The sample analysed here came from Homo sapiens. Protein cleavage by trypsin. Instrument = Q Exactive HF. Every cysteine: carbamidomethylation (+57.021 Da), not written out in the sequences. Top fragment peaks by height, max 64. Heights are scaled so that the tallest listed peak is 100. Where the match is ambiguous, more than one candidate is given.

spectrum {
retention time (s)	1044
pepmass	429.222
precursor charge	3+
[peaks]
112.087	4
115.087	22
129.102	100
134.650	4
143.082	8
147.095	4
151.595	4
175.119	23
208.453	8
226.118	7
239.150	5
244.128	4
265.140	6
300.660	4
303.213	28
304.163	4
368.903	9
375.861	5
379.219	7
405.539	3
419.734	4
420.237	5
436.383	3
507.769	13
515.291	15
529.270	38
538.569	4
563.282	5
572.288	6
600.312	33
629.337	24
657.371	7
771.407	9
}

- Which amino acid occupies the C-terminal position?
  R, that is, arginine.

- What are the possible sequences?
  AAEDKNKPQER [99%]

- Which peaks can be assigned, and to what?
  m/z 112.087: imm(R-NH3)
m/z 115.087: a2
m/z 143.082: b2
m/z 175.119: y1
m/z 244.128: a3
m/z 265.140: y4^2
m/z 304.163: y2
m/z 405.539: y10^3
m/z 507.769: y8^2
m/z 529.270: y4
m/z 563.282: y9-H2O^2
m/z 572.288: y9^2
m/z 657.371: y5
m/z 771.407: y6